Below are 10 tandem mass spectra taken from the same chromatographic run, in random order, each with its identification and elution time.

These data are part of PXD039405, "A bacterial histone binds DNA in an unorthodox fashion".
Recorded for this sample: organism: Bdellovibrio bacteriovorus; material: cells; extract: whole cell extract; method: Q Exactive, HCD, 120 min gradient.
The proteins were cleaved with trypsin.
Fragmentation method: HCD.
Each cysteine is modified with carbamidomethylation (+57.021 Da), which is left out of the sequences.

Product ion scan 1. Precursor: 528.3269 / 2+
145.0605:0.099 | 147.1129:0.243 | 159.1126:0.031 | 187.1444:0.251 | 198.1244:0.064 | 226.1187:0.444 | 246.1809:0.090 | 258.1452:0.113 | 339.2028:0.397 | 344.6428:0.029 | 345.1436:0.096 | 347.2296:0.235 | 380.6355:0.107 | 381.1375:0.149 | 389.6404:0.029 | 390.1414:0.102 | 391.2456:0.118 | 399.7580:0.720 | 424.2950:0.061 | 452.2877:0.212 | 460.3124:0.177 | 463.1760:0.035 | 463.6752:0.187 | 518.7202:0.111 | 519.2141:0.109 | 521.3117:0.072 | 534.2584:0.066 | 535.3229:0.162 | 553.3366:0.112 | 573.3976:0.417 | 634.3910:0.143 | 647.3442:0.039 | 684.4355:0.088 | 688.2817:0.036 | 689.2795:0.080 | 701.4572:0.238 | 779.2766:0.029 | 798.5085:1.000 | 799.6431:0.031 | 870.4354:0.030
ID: SGLPQLITVK
Confidence: 0.99
Interpreted peaks: b2+ 145.0605; y1+ 147.1129; int. PQ-CO 198.1244; int. PQ 226.1187; y2+ 246.1809; b3+ 258.1452; int. LPQ 339.2028; y3+ 347.2296; y7-NH3++ 391.2456; y7++ 399.7580; int. LPQL 452.2877; y4+ 460.3124; int. PQLIT 553.3366; y5+ 573.3976; y6-NH3+ 684.4355; y6+ 701.4572; y7+ 798.5085
Retention time: 100.4 min

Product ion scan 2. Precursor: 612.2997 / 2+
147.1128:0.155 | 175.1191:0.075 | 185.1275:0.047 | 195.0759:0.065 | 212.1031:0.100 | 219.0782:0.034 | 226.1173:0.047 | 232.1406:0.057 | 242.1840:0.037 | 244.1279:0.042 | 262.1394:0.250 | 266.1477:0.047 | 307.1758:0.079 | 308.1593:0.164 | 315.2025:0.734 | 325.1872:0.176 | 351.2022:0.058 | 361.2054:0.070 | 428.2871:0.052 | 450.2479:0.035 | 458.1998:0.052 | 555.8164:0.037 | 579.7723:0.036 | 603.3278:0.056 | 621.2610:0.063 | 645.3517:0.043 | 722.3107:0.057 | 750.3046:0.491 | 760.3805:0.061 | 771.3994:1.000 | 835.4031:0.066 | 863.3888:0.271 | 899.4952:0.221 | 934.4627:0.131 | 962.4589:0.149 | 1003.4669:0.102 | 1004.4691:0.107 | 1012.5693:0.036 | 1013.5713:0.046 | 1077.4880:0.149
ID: RDGEYEIVDK
Confidence: 0.99
Interpreted peaks: y1+ 147.1128; y2-H2O+ 244.1279; y2+ 262.1394; y3+ 361.2054; b4+ 458.1998; y5+ 603.3278; b5+ 621.2610; a6+ 722.3107; b6+ 750.3046; b7+ 863.3888; a8+ 934.4627; b8+ 962.4589; b9+ 1077.4880
Retention time: 50.6 min

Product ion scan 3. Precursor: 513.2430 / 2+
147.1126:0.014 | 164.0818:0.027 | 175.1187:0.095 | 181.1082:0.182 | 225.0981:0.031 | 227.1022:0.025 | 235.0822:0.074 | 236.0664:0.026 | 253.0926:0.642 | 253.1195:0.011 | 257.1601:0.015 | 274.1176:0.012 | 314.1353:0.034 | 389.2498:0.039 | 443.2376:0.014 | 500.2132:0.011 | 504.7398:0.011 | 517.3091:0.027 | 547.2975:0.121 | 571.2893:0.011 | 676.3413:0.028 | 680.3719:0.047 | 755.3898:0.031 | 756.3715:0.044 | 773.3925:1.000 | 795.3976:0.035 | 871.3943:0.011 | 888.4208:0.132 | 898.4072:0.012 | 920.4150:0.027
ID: HDPESWVR
Confidence: 0.99
Interpreted peaks: y1+ 175.1187; a2+ 225.0981; int. PE 227.1022; b2-H2O+ 235.0822; b2+ 253.0926; y2-NH3+ 257.1601; int. SW 274.1176; int. PES 314.1353; y3-NH3+ 443.2376; int. PESW 500.2132; y4+ 547.2975; y5+ 676.3413; y6-NH3+ 756.3715; y6+ 773.3925; y7-NH3+ 871.3943; y7+ 888.4208
Retention time: 51.7 min

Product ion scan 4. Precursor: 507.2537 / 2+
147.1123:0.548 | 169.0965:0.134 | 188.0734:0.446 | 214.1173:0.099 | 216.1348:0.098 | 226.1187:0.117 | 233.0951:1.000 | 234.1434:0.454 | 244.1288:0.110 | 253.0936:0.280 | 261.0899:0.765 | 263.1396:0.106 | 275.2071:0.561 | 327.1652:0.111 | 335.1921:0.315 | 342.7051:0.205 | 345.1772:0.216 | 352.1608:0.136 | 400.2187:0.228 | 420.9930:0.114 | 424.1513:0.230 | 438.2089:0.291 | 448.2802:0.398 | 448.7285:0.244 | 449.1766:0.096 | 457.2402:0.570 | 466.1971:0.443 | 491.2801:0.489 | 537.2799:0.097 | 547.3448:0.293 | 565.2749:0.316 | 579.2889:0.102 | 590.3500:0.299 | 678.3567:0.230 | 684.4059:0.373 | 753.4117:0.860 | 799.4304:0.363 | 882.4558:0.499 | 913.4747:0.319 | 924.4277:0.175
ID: MEYVTDKK
Confidence: 0.99
Interpreted peaks: y1+ 147.1123; int. DK-CO 216.1348; a2+ 233.0951; int. DK 244.1288; b2+ 261.0899; int. YV 263.1396; y2+ 275.2071; int. TDK-H2O 327.1652; int. TDK 345.1772; b3+ 424.1513; y4+ 491.2801; y5+ 590.3500; y6+ 753.4117; y7+ 882.4558
Retention time: 38.4 min

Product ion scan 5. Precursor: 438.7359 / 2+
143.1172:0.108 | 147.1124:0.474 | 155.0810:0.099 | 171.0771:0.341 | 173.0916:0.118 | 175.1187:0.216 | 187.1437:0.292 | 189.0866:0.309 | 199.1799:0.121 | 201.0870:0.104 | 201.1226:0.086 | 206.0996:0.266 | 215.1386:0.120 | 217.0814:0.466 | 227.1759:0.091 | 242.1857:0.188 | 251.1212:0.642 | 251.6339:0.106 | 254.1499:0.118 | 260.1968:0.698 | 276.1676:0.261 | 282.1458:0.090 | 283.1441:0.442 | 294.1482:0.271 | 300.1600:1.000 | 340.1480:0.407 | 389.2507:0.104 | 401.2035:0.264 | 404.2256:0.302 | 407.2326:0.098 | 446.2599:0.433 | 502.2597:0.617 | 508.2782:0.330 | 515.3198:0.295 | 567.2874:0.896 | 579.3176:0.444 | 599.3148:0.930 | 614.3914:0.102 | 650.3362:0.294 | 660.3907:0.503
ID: TDTIADIK
Confidence: 0.98
Interpreted peaks: y1+ 147.1124; a2+ 189.0866; b2+ 217.0814; y2-H2O+ 242.1857; y2+ 260.1968; int. DTIA 401.2035; y4+ 446.2599; y6+ 660.3907
Retention time: 59.6 min

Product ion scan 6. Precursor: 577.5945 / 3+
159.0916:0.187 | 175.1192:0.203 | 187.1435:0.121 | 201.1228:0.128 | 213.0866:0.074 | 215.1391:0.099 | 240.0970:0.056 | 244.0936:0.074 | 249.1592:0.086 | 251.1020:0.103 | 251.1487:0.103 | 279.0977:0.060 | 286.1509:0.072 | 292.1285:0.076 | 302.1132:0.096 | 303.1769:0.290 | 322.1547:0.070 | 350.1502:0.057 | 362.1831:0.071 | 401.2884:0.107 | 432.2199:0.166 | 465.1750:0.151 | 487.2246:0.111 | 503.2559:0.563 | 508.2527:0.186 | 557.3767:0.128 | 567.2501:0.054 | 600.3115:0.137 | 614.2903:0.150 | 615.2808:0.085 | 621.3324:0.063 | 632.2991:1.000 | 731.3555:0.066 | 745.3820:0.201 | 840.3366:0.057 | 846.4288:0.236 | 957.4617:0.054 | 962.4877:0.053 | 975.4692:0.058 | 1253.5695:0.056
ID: GAYWDYETIEAEQR
Confidence: 0.99
Interpreted peaks: immonium W 159.0916; y1+ 175.1192; int. TI-CO 187.1435; int. TI 215.1391; int. DY-CO 251.1020; int. DY 279.0977; y2-NH3+ 286.1509; b3+ 292.1285; int. WD 302.1132; y2+ 303.1769; int. YW-CO 322.1547; int. YW 350.1502; y3+ 432.2199; int. YWD 465.1750; y4+ 503.2559; y5-H2O+ 614.2903; y5+ 632.2991; y6+ 745.3820; y7+ 846.4288; y8-H2O+ 957.4617; y8+ 975.4692; y10+ 1253.5695
Retention time: 108.8 min

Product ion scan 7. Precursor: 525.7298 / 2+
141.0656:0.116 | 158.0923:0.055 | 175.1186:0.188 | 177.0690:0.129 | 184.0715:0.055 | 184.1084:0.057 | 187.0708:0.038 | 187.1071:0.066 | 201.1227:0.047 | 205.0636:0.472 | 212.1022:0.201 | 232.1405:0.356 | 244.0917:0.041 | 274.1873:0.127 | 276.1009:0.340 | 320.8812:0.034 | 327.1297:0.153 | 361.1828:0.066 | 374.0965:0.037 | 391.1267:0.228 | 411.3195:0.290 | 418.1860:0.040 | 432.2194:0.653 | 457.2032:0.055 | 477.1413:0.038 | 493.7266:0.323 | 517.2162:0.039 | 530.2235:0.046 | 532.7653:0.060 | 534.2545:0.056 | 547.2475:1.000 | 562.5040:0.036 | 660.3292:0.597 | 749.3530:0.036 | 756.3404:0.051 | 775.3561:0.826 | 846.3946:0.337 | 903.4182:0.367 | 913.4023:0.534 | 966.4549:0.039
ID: M[Oxidation]GADIDAEGR
Confidence: 0.99
Interpreted peaks: b2-CH4SO+ 141.0656; y1-NH3+ 158.0923; y1+ 175.1186; a2+ 177.0690; int. AD 187.0708; b2+ 205.0636; b3-CH4SO+ 212.1022; y2+ 232.1405; int. GAD 244.0917; b3+ 276.1009; b4-CH4SO+ 327.1297; y3+ 361.1828; b4+ 391.1267; y4+ 432.2194; parent-CH4SO++ 493.7266; parent-NH3++ 517.2162; y5-NH3+ 530.2235; y5+ 547.2475; y6+ 660.3292; y7+ 775.3561; y8+ 846.3946; y9+ 903.4182
Retention time: 42.8 min

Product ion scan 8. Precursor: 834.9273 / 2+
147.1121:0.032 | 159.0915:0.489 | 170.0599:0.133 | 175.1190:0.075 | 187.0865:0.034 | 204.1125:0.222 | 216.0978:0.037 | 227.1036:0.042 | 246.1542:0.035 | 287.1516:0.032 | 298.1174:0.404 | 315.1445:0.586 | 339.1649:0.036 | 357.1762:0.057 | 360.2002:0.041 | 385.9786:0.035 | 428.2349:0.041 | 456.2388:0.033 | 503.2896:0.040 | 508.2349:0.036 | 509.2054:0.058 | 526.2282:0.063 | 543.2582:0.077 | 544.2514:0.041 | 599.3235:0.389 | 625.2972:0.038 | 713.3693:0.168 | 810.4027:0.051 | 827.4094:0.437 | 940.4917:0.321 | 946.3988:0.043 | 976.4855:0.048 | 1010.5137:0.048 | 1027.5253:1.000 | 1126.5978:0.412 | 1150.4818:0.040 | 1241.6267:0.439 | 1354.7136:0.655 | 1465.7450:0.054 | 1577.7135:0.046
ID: WQLDVSINNPAANAR
Confidence: 0.99
Interpreted peaks: immonium W 159.0915; y1+ 175.1190; y2+ 246.1542; a2+ 287.1516; b2-NH3+ 298.1174; b2+ 315.1445; int. QLD 357.1762; y3+ 360.2002; b3+ 428.2349; b4-NH3+ 526.2282; b4+ 543.2582; y6+ 599.3235; b5-NH3+ 625.2972; y7+ 713.3693; y8+ 827.4094; y9+ 940.4917; y10-NH3+ 1010.5137; y10+ 1027.5253; y11+ 1126.5978; y12+ 1241.6267; y13+ 1354.7136; y14-NH3+ 1465.7450
Retention time: 112.6 min

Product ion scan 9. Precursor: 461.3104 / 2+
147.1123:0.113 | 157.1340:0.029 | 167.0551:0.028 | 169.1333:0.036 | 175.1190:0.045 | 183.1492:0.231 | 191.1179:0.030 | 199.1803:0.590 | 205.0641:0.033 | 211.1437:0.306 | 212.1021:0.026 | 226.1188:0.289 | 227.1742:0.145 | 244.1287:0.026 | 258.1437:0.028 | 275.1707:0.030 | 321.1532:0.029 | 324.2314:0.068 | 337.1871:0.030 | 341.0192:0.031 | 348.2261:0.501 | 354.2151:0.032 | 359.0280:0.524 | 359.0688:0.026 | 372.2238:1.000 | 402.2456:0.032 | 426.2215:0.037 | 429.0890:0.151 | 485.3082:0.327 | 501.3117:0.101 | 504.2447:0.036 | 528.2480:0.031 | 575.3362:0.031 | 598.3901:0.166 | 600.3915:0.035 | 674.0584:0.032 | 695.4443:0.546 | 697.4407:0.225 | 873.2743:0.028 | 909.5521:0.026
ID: ILPLLPQK
Confidence: 0.99
Interpreted peaks: y1+ 147.1123; int. LP-CO 183.1492; a2+ 199.1803; int. LP 211.1437; int. PQ 226.1188; b2+ 227.1742; y2-NH3+ 258.1437; y2+ 275.1707; b3+ 324.2314; y6++ 348.2261; y3-H2O+ 354.2151; y3+ 372.2238; y4+ 485.3082; y5+ 598.3901; y6+ 695.4443
Retention time: 95.7 min

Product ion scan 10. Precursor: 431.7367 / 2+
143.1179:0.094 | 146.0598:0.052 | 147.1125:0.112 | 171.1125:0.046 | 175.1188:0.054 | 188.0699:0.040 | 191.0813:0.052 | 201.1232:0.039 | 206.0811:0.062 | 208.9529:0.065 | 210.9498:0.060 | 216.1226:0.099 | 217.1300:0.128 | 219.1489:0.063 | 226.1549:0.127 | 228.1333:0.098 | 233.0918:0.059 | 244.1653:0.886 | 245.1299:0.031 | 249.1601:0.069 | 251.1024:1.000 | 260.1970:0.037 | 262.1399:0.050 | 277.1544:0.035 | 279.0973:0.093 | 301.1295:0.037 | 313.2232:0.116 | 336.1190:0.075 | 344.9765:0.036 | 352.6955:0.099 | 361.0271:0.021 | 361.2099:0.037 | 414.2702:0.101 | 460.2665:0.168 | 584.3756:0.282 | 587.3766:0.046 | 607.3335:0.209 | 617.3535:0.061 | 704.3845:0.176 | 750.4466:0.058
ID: DYGIGIPK
Confidence: 0.99
Interpreted peaks: int. GI-CO 143.1179; y1+ 147.1125; int. GI 171.1125; y2-H2O+ 226.1549; int. GIG 228.1333; y2+ 244.1653; a2+ 251.1024; b2+ 279.0973; b3+ 336.1190; y4+ 414.2702; y6+ 584.3756
Retention time: 90.4 min